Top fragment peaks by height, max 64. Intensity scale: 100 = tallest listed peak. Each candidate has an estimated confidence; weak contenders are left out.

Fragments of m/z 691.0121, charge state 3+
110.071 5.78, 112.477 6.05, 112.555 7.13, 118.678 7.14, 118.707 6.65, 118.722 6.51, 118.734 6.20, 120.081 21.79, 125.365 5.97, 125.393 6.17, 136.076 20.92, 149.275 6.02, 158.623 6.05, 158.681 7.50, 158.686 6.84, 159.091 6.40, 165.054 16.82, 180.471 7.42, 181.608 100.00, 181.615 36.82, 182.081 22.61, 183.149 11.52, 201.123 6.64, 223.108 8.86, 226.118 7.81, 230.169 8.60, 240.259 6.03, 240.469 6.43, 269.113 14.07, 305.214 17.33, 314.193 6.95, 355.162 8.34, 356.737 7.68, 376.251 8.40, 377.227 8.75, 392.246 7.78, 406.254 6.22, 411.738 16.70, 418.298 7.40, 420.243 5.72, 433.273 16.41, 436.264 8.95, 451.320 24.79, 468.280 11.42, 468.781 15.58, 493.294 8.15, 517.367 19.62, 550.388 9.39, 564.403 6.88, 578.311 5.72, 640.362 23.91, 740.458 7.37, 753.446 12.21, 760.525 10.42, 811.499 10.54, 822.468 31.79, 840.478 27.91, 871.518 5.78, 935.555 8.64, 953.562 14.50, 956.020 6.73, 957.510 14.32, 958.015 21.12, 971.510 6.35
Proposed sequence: [TMTpro]-STFLSLMTSTASEAASY
Chance of being right: 0.99
Also possible: none
Chemical formula: C84[13C]7H144N18[15N]2O32S; Calculated mass: 2070.0152 Da; Precursor error: -0.3 ppm; From protein: Developmentally-regulated GTP-binding protein 2 (DRG2, P55039); Protein positions: 76-92; Stretches of unproven order: M7-A15
Annotated peaks: 182.081 -> y1, 269.113 -> y2, 392.246 -> b1, 493.294 -> b2, 640.362 -> b3, 753.446 -> b4, 840.478 -> b5, 953.562 -> b6, 822.468 -> b5-H2O, 935.555 -> b6-H2O, 120.081 -> immonium F, 136.076 -> immonium Y, 305.214 -> cleaved tag

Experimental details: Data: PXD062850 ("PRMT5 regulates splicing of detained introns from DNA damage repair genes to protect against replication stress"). The analysed material came from Homo sapiens. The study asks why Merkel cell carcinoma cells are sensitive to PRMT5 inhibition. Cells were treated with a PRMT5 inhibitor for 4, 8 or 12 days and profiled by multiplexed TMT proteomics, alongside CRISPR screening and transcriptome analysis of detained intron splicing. The sample: material: Merkel cell carcinoma cells. The protease here was trypsin. Spectra were acquired by HCD fragmentation; the instrument was Orbitrap Eclipse.